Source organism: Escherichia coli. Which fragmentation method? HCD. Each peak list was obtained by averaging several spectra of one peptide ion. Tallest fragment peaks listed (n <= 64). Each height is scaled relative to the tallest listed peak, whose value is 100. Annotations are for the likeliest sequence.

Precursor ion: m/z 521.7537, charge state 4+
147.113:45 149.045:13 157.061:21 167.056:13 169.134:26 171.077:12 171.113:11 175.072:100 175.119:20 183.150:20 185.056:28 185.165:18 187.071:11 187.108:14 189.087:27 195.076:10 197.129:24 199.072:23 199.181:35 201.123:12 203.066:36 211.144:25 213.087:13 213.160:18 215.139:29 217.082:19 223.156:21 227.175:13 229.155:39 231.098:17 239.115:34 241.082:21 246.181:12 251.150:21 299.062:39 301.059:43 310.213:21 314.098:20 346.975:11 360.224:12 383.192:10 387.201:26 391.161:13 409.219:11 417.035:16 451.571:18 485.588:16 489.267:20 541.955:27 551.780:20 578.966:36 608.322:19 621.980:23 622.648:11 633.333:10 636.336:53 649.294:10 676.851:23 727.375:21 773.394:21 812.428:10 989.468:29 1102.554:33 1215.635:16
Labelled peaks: [(175.072, "a2"), (636.336, "y5"), (147.113, "y1"), (229.155, "y2-NH3"), (203.066, "b2"), (199.181, "internal-IL-CO"), (239.115, "internal-TH"), (1102.554, "y9"), (215.139, "internal-LT"), (989.468, "y8"), (185.056, "b2-H2O"), (189.087, "internal-SE-CO"), (541.955, "y14 3+"), (387.201, "y6 2+"), (197.129, "internal-LT-H2O"), (199.072, "internal-SE-H2O"), (676.851, "y11 2+"), (773.394, "y6"), (251.150, "internal-HI"), (223.156, "internal-HI-CO"), (727.375, "y12 2+"), (314.098, "b3-H2O"), (551.780, "y9 2+"), (489.267, "y4"), (217.082, "internal-SE"), (608.322, "y10 2+"), (451.571, "y11 3+"), (1215.635, "y10"), (391.161, "internal-FEN"), (227.175, "internal-IL"), (360.224, "y3"), (201.123, "internal-LS"), (246.181, "y2"), (171.113, "internal-GL"), (187.071, "internal-EG"), (409.219, "internal-GLTH"), (812.428, "y14 2+")]
Plausible peptides:
1. DSEEGLTHILSEHFENVK, 99%
Modifications: none
Bond coverage: 13 of 17
Source protein: Putative uncharacterized protein YbcY (ybcY, P77460)